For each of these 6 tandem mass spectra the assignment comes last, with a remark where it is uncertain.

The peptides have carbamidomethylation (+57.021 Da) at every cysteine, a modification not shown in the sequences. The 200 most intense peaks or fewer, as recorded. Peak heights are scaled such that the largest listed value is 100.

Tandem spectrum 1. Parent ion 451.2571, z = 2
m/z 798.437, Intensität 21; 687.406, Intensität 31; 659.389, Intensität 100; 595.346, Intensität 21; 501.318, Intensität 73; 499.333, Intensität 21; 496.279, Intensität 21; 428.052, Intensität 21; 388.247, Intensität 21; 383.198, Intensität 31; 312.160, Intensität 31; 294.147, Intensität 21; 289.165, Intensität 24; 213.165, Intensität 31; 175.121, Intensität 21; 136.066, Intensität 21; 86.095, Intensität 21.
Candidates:
1) ELSALVNR (confidence 75%)
Marked peaks:
175.121  y1
289.165  y2
501.318  y4
659.389  y6
312.160  b3-18
383.198  b4-18
496.279  b5-18
595.346  b6-18
86.095  L/I immonium

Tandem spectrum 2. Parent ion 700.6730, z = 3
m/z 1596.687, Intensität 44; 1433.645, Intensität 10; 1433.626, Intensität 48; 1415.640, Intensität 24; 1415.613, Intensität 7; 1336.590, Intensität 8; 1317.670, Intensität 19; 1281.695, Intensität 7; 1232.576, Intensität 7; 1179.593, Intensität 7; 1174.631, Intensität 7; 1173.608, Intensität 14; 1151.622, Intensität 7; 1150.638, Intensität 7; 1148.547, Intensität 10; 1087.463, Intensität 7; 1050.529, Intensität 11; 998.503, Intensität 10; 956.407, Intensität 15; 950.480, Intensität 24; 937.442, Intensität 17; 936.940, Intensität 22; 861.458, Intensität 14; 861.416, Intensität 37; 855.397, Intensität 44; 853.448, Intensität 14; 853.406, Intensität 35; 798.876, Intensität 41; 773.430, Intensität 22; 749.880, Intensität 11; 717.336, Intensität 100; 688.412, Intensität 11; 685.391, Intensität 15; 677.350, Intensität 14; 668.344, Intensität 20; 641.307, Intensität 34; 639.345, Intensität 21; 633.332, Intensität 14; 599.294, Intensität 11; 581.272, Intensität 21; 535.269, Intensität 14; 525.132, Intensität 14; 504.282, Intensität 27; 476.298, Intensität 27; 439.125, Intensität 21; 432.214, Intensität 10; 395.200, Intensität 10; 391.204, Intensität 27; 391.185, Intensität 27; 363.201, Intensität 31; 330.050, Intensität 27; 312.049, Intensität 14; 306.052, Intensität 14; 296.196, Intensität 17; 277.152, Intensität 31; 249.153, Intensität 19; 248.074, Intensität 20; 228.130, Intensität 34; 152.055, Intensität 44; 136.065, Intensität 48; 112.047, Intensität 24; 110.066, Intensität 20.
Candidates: unidentified

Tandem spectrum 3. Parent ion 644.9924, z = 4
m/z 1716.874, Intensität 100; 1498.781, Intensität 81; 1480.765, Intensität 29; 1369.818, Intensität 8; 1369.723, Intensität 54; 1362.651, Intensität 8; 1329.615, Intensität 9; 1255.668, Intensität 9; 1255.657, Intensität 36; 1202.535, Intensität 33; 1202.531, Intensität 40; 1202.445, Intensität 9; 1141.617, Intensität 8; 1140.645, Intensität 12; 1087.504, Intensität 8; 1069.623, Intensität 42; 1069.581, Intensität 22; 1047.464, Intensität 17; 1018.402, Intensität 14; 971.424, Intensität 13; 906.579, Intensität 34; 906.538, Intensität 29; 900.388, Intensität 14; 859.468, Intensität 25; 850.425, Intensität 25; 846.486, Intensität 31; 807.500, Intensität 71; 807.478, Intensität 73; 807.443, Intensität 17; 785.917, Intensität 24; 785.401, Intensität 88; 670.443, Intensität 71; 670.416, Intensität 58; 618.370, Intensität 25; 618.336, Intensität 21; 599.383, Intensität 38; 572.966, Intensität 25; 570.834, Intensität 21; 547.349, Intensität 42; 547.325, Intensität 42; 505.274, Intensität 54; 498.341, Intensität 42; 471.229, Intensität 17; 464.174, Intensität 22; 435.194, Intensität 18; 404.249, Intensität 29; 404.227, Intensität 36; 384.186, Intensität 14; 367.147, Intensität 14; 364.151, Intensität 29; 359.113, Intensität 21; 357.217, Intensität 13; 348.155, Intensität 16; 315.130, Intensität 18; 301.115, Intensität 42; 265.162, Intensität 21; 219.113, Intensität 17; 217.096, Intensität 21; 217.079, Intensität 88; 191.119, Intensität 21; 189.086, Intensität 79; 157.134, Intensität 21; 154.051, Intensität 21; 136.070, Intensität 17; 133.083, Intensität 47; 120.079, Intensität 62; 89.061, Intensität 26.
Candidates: none found

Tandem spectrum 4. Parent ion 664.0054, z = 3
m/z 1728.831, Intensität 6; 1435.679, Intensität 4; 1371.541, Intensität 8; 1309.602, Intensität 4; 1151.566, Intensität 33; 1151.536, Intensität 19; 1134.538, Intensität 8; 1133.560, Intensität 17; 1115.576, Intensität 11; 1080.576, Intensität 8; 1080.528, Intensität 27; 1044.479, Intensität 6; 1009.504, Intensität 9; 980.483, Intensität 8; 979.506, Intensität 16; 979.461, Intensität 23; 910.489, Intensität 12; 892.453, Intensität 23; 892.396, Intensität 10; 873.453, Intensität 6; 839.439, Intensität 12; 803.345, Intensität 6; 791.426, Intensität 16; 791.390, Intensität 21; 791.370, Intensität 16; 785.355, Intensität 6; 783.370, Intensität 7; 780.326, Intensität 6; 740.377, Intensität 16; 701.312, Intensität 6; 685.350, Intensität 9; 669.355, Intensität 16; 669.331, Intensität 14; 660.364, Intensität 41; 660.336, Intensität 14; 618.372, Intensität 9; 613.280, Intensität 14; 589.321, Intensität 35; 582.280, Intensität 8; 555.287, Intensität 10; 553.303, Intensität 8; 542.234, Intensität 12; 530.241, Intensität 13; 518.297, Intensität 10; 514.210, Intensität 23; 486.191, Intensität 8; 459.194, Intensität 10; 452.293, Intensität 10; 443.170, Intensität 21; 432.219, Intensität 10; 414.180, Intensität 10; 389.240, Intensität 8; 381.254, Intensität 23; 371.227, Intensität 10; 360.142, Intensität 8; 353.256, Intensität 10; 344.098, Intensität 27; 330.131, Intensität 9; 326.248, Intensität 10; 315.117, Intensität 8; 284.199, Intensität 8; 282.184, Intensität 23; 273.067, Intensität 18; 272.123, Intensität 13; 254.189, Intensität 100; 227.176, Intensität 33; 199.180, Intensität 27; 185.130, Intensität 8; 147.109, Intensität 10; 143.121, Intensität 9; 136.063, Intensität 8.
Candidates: none found

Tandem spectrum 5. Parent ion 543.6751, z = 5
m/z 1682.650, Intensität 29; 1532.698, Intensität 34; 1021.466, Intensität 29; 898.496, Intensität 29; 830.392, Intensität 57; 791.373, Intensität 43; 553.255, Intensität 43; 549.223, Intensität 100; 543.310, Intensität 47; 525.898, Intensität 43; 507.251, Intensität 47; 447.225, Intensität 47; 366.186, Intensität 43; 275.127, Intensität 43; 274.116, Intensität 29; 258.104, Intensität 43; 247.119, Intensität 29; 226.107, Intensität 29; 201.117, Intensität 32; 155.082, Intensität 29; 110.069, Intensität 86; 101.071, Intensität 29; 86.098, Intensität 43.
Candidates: no confident match

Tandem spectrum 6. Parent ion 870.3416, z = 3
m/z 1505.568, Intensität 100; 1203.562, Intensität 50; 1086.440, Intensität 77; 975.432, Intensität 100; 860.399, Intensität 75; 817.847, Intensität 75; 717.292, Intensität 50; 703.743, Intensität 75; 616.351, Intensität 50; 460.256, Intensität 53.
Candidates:
1) SKRDDDSY(ph)DEDVEDDEGVGEVR (confidence 40%)
2) S(ph)KRDDDSYDEDVEDDEGVGEVR (confidence 25%)
3) SKRDDDS(ph)YDEDVEDDEGVGEVR (confidence 25%)
The site of the modification is ambiguous.
Marked peaks for the first candidate:
460.256  y4
616.351  y6
860.399  y8
975.432  y9
1203.562  y11
703.743  b11^2
1505.568  b12

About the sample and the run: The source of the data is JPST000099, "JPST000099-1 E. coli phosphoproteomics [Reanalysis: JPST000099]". Material from Escherichia coli was analysed. The proteins had been digested by trypsin. Spectrometer: TripleTOF 5600.